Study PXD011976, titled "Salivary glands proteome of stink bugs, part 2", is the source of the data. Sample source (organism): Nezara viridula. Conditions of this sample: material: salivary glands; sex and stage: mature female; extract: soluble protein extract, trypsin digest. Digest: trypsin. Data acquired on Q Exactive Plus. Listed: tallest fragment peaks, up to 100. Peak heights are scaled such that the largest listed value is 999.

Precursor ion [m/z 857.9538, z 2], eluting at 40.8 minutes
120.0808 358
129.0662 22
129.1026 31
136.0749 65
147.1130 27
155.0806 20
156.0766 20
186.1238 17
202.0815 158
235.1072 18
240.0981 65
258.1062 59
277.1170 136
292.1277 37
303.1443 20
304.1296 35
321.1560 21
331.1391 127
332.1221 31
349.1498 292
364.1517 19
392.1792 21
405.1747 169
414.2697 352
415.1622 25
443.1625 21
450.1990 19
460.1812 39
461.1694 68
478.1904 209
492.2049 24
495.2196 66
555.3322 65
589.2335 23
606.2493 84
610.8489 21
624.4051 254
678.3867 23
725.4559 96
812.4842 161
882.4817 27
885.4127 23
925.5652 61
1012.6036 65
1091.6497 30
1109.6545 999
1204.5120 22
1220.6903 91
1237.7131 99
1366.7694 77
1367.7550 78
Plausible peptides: {"NSFEQPSLSTPLPGLK": 0.99}
Theoretical neutral mass: 1713.8938 Da | Error: -0.4 ppm | Intensity explained: 89% | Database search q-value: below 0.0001 | Source protein: Mitochondrial-processing peptidase subunit alpha (NEZAVI_LOCUS3262, A0A9P0ECJ3) | Residues: 40-55 | Protein's organism: Nezara viridula | Precursor neutral mass: 1713.893 Da
Fragment assignments: 1109.65: y11, 120.08: imm F, 414.27: y4, 349.15: b3, 624.41: y6, 478.19: b4, 405.17: int(FEQ), 812.48: y8, 202.08: b2, 277.12: int(FE), 331.14: b3-H2O, 1237.71: y12, 725.46: y7, 1220.69: y12-NH3, 606.25: b5, 1366.77: y13, 461.17: b4-NH3, 240.10: int(EQ-H2O), 1012.60: y10, 555.33: y11^2, 925.57: y9, 258.11: int(EQ), 460.18: b4-H2O, 129.10: y1-H2O, 332.12: b3-NH3, 1091.65: y11-H2O, 147.11: y1, 492.20: int(SFEQ), 885.41: b8-H2O, 321.16: a3, 610.85: y12-NH3^2, 155.08: int(PG), 450.20: a4, 364.15: int(SFE), 235.11: int(SF)